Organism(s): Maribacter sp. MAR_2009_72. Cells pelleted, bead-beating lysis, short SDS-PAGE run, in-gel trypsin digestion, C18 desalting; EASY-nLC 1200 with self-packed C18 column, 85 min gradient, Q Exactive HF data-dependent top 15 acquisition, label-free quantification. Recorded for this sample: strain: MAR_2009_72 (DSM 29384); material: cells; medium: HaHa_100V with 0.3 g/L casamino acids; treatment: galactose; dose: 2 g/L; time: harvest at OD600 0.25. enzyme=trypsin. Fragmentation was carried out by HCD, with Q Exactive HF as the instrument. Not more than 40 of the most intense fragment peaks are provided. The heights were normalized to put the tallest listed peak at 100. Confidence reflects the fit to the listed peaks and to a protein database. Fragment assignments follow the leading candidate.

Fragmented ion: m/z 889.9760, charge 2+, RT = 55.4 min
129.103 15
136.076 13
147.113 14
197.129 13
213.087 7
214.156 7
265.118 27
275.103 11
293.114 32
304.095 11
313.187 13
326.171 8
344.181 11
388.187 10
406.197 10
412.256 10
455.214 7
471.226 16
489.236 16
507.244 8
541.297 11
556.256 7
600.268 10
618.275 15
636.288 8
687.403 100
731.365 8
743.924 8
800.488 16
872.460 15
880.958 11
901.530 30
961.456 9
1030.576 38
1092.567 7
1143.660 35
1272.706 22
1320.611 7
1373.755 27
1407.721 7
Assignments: 147.113 (y1 +K); 687.403 (y6); 800.488 (y7 +I); 901.530 (y8 +T); 1030.576 (y9 +E); 1143.660 (y10 +L); 1272.706 (y11 +E); 1373.755 (y12 +T); 743.924 (y13^2 +L); 293.114 (b2 +EY); 406.197 (b3 +L); 507.244 (b4 +T); 636.288 (b5 +E); 129.103 (y1-18); 275.103 (b2-18); 388.187 (b3-18); 489.236 (b4-18); 618.275 (b5-18); 731.365 (b6-18); 961.456 (b8-18); 265.118 (a2); 313.187 (int PSK); 326.171 (int LTE-18); 344.181 (int LTE); 412.256 (int PSKV); 541.297 (int PSKVE); 136.076 (imm Y)
Leading candidate: EYLTELETIPSKVEK - high
PTMs: none
Molecular formula: C80H131N17O28
Monoisotopic mass: 1777.9349 Da
Precursor error: +1.4 ppm
Bonds covered: 9 of 14
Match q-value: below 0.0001
Order not fixed by the main ion series: E1-Y2, P10-E14